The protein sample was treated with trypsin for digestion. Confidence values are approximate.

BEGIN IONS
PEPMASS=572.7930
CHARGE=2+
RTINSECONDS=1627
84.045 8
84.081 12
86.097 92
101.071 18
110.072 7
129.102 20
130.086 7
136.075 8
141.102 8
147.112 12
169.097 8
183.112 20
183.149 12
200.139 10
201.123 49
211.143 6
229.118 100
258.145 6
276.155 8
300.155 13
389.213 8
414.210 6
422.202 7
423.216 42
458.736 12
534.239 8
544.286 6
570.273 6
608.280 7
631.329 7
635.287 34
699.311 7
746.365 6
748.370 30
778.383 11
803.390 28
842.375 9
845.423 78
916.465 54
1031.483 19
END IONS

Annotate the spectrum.
147.112 y1 +K; 276.155 y2 +E; 534.239 y4 +EE; 635.287 y5 +T; 748.370 y6 +L; 845.423 y7 +P; 423.216 y7^2; 916.465 y8 +A; 458.736 y8^2; 1031.483 y9 +D; 229.118 b2 +LD; 300.155 b3 +A; 129.102 y1-H2O; 130.086 y1-NH3; 258.145 y2-H2O; 414.210 y7-H2O^2; 201.123 a2; 141.102 internal AP-CO; 169.097 internal AP; 183.149 internal PL-CO; 211.143 internal PL; 570.273 internal PLTEE; 84.045 imm(E-H2O); 84.081 imm(K-NH3); 86.097 imm(L/I)

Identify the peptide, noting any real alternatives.
LDAPLTEEEK - confident, 99%

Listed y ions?
y1, y2, y4, y5, y6, y7, y8 and y9.

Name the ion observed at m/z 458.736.
The peak at m/z 458.736 is the ion y8^2, which here means the last 8 residues (APLTEEEK), charge 2+.

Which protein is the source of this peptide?
Twinfilin (SMACR_05307, A0A8S8ZSN1), residues 145 to 154.